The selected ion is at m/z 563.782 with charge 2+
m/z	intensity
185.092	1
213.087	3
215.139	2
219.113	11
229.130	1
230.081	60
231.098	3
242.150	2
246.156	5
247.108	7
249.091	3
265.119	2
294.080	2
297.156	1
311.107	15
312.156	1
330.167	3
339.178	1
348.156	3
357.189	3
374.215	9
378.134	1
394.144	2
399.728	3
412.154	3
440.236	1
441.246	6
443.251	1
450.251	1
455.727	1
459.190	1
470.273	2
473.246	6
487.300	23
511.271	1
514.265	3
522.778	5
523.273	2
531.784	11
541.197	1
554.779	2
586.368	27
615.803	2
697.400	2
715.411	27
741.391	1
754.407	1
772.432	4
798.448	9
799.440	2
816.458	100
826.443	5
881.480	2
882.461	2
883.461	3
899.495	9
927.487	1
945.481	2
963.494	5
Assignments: 246.156 y2+ | 374.215 y3+ | 487.300 y4+ | 586.368 y5+ | 715.411 y6+ | 816.458 y7+ | 963.494 y8+ | 311.107 b2+ | 412.154 b3+ | 541.197 b4+ | 229.130 y2-NH3+ | 357.189 y3-NH3+ | 470.273 y4-NH3+ | 697.400 y6-H2O+ | 798.448 y7-H2O+ | 799.440 y7-NH3+ | 399.728 y7-H2O++ | 899.495 y8-CH4SO+ | 945.481 y8-H2O+ | 473.246 y8-H2O++ | 247.108 b2-CH4SO+ | 348.156 b3-CH4SO+ | 394.144 b3-H2O+ | 531.784 parent-CH4SO++ | 554.779 parent-H2O++ | 213.087 int(TE-H2O) | 231.098 int(TE) | 242.150 int(LQ) | 249.091 int(M[Oxidation]T) | 312.156 int(TEV-H2O) | 330.167 int(TEV) | 378.134 int(M[Oxidation]TE) | 443.251 int(TEVL)
Top hit: YM[Oxidation]TEVLQAR
Confidence: 0.99
Modifications: oxidation on M2 | Elemental formula: C48H79N13O16S | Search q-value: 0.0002 | From protein: arsenite-transporting ATPase (CT2070, Q8KAT5) | Observed mass: 1125.549 Da | Order not fixed by the main ion series: A8-R9

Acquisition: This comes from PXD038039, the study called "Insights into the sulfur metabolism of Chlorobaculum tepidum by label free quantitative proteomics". The sample originates from Chlorobaculum tepidum TLS. Conditions of this sample: material: extracellular sulfur globules; time: 40 hours post incubation. Proteolysis was carried out with trypsin. Method used for fragmentation: HCD.